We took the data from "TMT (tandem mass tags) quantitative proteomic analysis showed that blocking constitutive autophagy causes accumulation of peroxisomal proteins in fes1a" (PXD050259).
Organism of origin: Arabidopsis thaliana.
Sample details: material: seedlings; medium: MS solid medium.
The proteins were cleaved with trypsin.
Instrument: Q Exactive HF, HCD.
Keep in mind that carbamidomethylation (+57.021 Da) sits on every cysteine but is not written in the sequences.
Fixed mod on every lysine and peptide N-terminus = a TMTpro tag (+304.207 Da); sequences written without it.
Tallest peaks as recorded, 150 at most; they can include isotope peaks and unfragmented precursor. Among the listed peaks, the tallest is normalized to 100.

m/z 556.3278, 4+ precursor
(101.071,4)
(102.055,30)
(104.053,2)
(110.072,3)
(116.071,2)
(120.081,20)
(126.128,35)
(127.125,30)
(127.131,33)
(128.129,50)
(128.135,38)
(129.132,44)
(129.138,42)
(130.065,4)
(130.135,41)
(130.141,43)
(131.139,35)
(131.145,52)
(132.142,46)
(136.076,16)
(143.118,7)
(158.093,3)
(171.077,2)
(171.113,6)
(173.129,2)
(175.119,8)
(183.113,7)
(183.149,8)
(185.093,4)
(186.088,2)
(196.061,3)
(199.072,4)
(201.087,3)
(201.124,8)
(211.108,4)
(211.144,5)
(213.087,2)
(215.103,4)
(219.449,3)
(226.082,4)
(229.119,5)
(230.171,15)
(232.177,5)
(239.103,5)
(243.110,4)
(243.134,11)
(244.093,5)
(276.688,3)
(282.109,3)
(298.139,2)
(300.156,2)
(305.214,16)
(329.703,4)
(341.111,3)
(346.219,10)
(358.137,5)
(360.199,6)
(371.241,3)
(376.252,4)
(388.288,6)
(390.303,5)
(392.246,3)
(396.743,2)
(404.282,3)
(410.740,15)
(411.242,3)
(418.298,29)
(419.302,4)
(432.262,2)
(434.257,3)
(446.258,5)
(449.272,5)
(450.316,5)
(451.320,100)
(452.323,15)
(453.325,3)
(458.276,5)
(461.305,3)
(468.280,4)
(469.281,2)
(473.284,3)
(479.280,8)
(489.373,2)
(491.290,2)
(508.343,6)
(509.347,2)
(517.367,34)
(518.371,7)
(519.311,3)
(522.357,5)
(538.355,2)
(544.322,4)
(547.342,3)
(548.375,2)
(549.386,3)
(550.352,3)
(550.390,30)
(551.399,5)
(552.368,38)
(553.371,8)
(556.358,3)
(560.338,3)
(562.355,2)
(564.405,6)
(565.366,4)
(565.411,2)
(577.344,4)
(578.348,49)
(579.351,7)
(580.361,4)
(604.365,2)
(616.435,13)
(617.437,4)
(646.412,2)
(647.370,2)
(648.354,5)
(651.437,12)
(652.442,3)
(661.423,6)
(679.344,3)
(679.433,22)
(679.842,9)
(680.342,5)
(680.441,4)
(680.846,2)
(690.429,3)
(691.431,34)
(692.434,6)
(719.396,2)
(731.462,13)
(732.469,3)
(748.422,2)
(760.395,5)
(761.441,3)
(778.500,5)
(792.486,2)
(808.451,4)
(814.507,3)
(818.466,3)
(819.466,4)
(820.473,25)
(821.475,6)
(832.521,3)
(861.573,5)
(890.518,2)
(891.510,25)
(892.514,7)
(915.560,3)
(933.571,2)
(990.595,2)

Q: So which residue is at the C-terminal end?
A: K = lysine.

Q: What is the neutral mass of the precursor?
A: Computed: 2221.282 Da. Method: (m/z − 1.00728) × 4.

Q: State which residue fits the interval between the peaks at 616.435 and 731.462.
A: The peaks are 115.027 apart, matching aspartate (D) with residue mass 115.027.

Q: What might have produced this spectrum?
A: LVVDTTANQDPLVTK (0.99)

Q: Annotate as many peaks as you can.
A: {"101.071": "imm Q", "126.128": "reporter ion", "127.125": "reporter ion", "127.131": "reporter ion", "128.129": "reporter ion", "128.135": "reporter ion", "129.132": "reporter ion", "129.138": "reporter ion", "130.135": "reporter ion", "130.141": "reporter ion", "131.139": "reporter ion", "131.145": "reporter ion", "132.142": "reporter ion", "276.688": "y2(2+)", "305.214": "cleaved tag", "358.137": "internal NQD", "390.303": "a1", "418.298": "b1", "419.302": "b1 iso1", "451.320": "y1", "452.323": "y1 iso1", "453.325": "y1 iso2", "489.373": "a2", "517.367": "b2", "518.371": "b2 iso1", "544.322": "y7-NH3(2+)", "552.368": "y2", "553.371": "y2 iso1", "616.435": "b3", "617.437": "b3 iso1", "651.437": "y3", "652.442": "y3 iso1", "731.462": "b4", "732.469": "b4 iso1", "814.507": "b5-H2O", "861.573": "y5"}
Probable co-eluting peptide: SSVLEAVEVK [z=3] - b2 479.280, y2 550.390, b3 578.348, y3 679.433, b4 691.431, y4 778.500, b5 820.473, b6 891.510